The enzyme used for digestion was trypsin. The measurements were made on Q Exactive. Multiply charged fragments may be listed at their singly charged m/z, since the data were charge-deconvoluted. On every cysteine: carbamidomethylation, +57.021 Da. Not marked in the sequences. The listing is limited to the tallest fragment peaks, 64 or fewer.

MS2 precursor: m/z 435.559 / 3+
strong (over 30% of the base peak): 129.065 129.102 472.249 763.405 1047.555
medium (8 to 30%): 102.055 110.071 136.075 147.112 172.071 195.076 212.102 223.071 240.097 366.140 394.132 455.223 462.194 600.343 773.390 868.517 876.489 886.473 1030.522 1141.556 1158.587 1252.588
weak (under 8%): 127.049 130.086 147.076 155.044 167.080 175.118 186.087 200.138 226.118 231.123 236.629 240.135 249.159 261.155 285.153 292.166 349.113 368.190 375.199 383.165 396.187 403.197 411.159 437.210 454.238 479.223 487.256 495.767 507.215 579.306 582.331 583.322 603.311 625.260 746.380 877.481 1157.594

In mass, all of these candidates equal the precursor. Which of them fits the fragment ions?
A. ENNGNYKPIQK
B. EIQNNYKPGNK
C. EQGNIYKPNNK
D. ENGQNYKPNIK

Pick C, EQGNIYKPNNK. The matched b and y ions number 1 for A, 2 for B, 10 for C and 2 for D.

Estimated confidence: 99%
Assigned peaks: a1 102.06; y1-H2O 129.10; y1-NH3 130.09; imm Y 136.08; y1 147.11; internal GN 172.07; internal QG 186.09; internal PN 212.10; y4²⁺ 236.63; b2-H2O 240.10; y2 261.16; internal GNI 285.15; y5-NH3²⁺ 292.17; y3 375.20; b4-H2O 411.16; y4-H2O 454.24; y4-NH3 455.22; y4 472.25; y8-NH3²⁺ 487.26; y8²⁺ 495.77; y5-NH3 583.32; y5 600.34; y6-NH3 746.38; y6 763.41; y7 876.49; y9-NH3 1030.52; y9 1047.56; y10-NH3 1158.59